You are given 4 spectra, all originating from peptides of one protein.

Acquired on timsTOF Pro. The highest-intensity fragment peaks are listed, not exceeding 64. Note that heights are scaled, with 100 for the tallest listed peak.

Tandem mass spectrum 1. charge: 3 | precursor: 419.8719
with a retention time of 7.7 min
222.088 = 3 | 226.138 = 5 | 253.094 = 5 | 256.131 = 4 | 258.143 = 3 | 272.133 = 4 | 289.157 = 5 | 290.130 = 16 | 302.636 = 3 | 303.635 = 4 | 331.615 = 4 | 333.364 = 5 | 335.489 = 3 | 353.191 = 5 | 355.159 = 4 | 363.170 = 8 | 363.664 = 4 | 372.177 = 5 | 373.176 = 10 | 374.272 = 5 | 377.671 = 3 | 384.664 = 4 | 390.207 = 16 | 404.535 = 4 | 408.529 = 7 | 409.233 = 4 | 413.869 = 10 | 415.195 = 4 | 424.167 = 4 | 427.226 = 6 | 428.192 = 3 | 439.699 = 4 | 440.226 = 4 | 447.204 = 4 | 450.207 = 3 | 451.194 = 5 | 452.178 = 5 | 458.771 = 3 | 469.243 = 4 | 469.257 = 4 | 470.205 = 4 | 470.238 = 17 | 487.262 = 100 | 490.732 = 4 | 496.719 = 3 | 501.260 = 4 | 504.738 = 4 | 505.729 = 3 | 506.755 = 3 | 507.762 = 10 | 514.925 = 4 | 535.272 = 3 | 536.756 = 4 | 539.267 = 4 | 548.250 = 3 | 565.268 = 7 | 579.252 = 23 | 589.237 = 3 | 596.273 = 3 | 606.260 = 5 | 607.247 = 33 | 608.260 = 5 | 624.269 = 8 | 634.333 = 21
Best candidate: QDKDHFPTNR
Confidence in the match: firm
Annotated peaks:
mz,ion
253.094,int(DH)
272.133,y2-NH3
289.157,y2
303.635,b5-H2O^2
355.159,b3-NH3
373.176,y3-NH3
390.207,y3
413.869,prec-H2O^3
469.257,y4-H2O
470.238,y4-NH3
487.262,y4
507.762,y8^2
565.268,y9^2
596.273,a5
606.260,b5-H2O
607.247,b5-NH3
624.269,b5
634.333,y5

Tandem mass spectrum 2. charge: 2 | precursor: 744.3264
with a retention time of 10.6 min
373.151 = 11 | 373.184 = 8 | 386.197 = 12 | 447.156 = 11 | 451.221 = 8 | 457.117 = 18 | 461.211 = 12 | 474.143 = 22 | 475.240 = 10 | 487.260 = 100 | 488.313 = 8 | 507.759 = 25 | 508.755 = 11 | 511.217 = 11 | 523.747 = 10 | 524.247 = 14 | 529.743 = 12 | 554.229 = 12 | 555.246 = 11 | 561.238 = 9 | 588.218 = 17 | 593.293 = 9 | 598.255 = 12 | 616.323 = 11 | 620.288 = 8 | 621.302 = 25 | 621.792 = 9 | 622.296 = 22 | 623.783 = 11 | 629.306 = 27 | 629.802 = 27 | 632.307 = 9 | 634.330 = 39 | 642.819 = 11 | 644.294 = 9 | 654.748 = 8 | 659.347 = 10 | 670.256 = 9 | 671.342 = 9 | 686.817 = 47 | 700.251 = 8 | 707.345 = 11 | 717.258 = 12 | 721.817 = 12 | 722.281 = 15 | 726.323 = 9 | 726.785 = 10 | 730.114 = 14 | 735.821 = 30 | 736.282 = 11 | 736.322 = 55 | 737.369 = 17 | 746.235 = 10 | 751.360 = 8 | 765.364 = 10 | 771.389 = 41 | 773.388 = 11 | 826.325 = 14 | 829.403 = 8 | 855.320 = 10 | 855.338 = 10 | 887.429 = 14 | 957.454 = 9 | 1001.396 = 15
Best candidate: DDQDKDHFPTNR
Confidence in the match: firm
Annotated peaks:
mz,ion
373.184,y3-NH3
386.197,y6^2
457.117,b4-NH3
474.143,b4
487.260,y4
507.759,y8^2
616.323,y5-H2O
620.288,y10-H2O^2
629.306,y10^2
629.802,y10^2 13C
634.330,y5
686.817,y11^2
700.251,b6-NH3
717.258,b6
735.821,prec-NH3^2
771.389,y6
1001.396,b8

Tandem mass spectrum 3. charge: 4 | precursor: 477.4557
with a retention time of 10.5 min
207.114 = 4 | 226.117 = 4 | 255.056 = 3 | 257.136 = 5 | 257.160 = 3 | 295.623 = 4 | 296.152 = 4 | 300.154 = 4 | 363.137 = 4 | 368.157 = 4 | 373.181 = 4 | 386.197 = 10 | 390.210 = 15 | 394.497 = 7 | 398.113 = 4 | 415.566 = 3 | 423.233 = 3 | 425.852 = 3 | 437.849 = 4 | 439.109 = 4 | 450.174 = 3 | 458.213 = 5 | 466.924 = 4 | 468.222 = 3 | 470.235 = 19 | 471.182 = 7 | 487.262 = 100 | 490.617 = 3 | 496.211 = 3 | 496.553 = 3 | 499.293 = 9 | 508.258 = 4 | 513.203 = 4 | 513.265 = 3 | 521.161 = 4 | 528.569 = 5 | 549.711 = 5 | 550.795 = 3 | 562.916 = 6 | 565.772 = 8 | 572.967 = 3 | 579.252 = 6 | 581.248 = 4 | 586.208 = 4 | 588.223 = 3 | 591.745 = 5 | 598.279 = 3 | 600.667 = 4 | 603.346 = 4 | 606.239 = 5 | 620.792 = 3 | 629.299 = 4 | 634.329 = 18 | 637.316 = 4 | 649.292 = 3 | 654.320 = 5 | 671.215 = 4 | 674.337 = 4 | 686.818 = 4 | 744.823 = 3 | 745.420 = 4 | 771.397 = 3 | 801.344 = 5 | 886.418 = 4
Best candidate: GM[Oxidation]TNDDQDKDHFPTNR
Confidence in the match: firm
Annotated peaks:
mz,ion
373.181,y3-NH3
386.197,y6^2
390.210,y3
458.213,y11^3
470.235,y4-NH3
471.182,b5-CH4SO
487.262,y4
496.211,int(DKDH)
496.553,y12^3
586.208,b6-CH4SO
620.792,y10-NH3^2
629.299,y10^2
634.329,y5
686.818,y11^2
771.397,y6
801.344,y13^2
886.418,y7

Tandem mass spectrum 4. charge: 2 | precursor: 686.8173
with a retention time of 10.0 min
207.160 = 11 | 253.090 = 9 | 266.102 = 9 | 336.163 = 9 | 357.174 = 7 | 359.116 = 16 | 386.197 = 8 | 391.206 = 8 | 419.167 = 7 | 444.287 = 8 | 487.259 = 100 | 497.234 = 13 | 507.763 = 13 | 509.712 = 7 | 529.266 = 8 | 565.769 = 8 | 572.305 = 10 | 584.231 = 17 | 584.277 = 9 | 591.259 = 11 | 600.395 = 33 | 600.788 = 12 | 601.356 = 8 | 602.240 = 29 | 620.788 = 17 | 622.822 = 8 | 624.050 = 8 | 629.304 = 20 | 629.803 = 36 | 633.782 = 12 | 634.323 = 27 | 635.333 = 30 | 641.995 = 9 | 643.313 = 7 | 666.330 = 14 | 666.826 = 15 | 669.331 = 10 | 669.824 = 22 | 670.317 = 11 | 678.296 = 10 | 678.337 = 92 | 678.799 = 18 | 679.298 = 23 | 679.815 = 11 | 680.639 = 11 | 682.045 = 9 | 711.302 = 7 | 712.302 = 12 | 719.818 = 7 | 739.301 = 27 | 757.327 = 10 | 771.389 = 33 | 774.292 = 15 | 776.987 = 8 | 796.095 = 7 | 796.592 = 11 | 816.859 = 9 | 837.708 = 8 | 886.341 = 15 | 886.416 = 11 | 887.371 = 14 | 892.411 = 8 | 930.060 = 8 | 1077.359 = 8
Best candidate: DQDKDHFPTNR
Confidence in the match: firm
Annotated peaks:
mz,ion
359.116,b3
386.197,y6^2
487.259,y4
507.763,y8^2
584.231,b5-H2O
602.240,b5
620.788,y10-NH3^2
629.304,y10^2
634.323,y5
678.296,prec-NH3^2
711.302,a6
739.301,b6
771.389,y6
886.416,y7

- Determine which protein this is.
  Late embryogenesis abundant protein 2 (O49817, Cicer arietinum).

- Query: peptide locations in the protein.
  GMTNDDQDKDHFPTNR (139-154), DDQDKDHFPTNR (143-154), DQDKDHFPTNR (144-154), QDKDHFPTNR (145-154).

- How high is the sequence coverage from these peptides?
  Covered: 16 of 155 residues = 10%.